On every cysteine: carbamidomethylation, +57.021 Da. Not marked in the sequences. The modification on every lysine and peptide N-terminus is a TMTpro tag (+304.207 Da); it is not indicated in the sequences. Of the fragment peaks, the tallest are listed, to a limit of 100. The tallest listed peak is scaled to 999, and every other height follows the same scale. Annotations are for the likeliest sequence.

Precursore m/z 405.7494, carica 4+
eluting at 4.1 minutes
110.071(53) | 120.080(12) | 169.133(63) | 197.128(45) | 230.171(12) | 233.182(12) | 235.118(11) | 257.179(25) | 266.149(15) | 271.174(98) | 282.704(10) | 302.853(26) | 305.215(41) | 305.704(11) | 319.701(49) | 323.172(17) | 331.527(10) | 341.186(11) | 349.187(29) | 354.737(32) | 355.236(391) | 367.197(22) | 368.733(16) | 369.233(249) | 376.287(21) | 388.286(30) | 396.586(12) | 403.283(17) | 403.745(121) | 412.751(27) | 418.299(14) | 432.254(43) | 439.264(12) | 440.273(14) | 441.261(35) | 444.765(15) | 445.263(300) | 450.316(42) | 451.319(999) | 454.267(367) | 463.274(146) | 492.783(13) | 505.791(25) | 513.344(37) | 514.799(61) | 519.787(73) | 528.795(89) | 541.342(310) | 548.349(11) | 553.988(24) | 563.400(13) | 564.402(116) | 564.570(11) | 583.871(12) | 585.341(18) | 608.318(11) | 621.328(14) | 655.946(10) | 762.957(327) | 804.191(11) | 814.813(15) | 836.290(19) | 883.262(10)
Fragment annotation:
ion	m/z
y_1 +K	451.319
y_2 +I	564.402
y_2++	282.704
b_2 +VH	541.342
b_2++	271.174
b_3++ +P	319.701
b_4++ +V	369.233
b_5++ +S	412.751
b_6++ +T	463.274
b_7++ +M	528.795
b_8++ +I	585.341
b_5-H2O++	403.745
b_6-H2O++	454.267
b_7-H2O++	519.787
a_1	376.287
a_2	513.344
int PV-CO	169.133
int PV	197.128
int HP	235.118
immonium H	110.071
cleaved tag	305.215
Call: VHPVSTMIK [confident, 99%]
Modifications: only the fixed ones
Explained intensity: 63%
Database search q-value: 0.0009
Protein match: L-lactate dehydrogenase A chain (LDHA, P00338)
Taxon: Homo sapiens

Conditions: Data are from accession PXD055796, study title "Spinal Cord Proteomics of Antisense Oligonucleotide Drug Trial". Species sampled: Homo sapiens. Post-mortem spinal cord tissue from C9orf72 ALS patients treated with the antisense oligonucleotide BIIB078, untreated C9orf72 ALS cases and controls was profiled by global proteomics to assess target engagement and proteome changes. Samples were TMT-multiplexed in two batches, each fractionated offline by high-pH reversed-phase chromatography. Experimental condition: run type: fraction series; material: spinal cord tissue; extract: high-pH reversed-phase peptide fraction; fraction: 23. The proteins had been digested by trypsin. Instrument used: Orbitrap Astral. Fragmentation used: HCD.